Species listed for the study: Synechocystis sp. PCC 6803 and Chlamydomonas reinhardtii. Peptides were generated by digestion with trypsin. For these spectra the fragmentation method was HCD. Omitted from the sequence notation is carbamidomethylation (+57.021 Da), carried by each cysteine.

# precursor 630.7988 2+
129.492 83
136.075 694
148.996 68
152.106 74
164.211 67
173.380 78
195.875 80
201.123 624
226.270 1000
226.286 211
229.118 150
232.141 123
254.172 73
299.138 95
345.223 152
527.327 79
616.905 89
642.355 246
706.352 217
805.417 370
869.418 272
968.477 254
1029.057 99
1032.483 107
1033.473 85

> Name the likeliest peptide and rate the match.
DLYYDM[Oxidation]VLGR, 99%

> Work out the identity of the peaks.
136.075 → immonium Y
201.123 → a2
805.417 → y7-CH4SO
869.418 → y7
968.477 → y8-CH4SO
642.355 → y6-CH4SO
706.352 → y6
345.223 → y3
229.118 → b2
232.141 → y2
1032.483 → y8
527.327 → y5-CH4SO